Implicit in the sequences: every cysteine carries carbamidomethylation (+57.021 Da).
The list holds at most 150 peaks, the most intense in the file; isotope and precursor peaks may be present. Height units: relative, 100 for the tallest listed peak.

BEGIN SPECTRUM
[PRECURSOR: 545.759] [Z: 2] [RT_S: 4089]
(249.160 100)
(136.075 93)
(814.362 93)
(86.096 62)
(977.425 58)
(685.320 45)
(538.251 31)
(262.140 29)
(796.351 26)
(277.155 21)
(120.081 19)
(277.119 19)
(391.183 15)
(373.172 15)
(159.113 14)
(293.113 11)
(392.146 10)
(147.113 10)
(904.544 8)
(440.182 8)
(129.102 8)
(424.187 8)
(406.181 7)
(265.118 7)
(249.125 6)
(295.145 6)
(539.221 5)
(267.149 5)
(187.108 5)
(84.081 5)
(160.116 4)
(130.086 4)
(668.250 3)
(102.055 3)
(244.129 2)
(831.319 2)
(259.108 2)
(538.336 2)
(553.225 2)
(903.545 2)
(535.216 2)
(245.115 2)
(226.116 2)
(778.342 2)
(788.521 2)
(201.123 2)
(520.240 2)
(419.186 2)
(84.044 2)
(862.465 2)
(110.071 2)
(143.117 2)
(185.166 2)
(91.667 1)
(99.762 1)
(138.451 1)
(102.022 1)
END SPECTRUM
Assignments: 147.113: y(1) +K, 262.140: y(2) +D, 391.183: y(3) +E, 538.251: y(4) +F, 685.320: y(5) +F, 814.362: y(6) +E, 977.425: y(7) +Y, 277.155: b(2) +LY, 129.102: y(1)-H2O, 130.086: y(1)-NH3, 244.129: y(2)-H2O, 245.115: y(2)-NH3, 373.172: y(3)-H2O, 520.240: y(4)-H2O, 796.351: y(6)-H2O, 249.160: a(2), 249.125: internal-EF-CO, 259.108: internal-EF-H2O, 265.118: internal-YE-CO, 267.149: internal-FF-CO, 277.119: internal-EF, 293.113: internal-YE, 295.145: internal-FF, 392.146: internal-FED, 424.187: internal-EFF, 440.182: internal-YEF, 84.044: immonium E-H2O, 84.081: immonium K-NH3, 86.096: immonium L/I, 102.055: immonium E, 120.081: immonium F, 136.075: immonium Y
Top hit: LYEFFEDK, almost certain
Formula: C53H71N9O16
Bonds covered: 7 of 7
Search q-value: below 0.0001
Precursor neutral mass: 1089.503 Da
Order taken from the database: none

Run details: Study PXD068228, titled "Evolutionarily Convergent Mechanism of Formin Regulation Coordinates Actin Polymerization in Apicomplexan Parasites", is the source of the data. Sample source (organism): Toxoplasma gondii ME49. Experimental condition: strain: ME49; extract: in-gel tryptic digest. Digested with trypsin. Acquired on Orbitrap Eclipse.